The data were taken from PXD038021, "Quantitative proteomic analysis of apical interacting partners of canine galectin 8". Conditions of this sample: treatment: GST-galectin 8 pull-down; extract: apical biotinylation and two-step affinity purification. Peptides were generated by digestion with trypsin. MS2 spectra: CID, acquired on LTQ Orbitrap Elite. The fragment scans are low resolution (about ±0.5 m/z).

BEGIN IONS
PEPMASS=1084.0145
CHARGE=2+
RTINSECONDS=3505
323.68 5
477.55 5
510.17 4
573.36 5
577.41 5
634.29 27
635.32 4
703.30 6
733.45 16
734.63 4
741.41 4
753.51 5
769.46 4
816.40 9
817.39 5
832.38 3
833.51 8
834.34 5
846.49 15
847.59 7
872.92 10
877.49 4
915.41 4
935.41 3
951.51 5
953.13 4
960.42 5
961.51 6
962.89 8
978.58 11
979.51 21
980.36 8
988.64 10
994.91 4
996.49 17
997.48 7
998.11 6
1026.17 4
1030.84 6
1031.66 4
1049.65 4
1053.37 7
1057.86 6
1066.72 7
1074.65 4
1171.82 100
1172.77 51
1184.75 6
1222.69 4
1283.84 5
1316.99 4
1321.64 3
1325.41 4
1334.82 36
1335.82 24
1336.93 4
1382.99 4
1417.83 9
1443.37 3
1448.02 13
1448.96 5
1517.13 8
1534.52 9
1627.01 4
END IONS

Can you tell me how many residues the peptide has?
Residue count: 19.

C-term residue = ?
That is arginine (R).

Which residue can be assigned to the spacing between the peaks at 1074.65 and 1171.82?
A gap of 97.17 fits proline (P), residue mass 97.05.

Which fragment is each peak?
  1171.82 y11
  1172.77 y11 isotope
  1334.82 y12
  634.29 y6
  1335.82 y12 isotope
  979.51 b8-NH3
  996.49 b8
  733.45 y7
  846.49 y8
  1448.02 y13
  978.58 b8-H2O
  816.40 b7-NH3
  1417.83 b12-NH3
  833.51 b7
  980.36 b8-NH3 isotope
  997.48 b8 isotope
  847.59 y8 isotope
  703.30 b6-NH3
  817.39 b7-NH3 isotope
  834.34 b7 isotope
  1448.96 y13 isotope
  577.41 y5
  734.63 y7 isotope
  953.13 y17 2+
  635.32 y6 isotope
  1074.65 y10
  1321.64 b11

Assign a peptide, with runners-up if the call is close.
M[Oxidation]DVDENLYPDLLVGSLSDR
P(correct): 0.98

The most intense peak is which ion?
You are looking at y11 at m/z 1171.82, which corresponds to the last 11 residues (PDLLVGSLSDR), charge 1+.

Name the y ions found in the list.
y5, y6, y7, y8, y10, y11, y12, y13 and y17.

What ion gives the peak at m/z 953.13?
At m/z 953.13 the ion is y17 2+, which denotes the last 17 residues (VDENLYPDLLVGSLSDR), charge 2+.

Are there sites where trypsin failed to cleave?
No.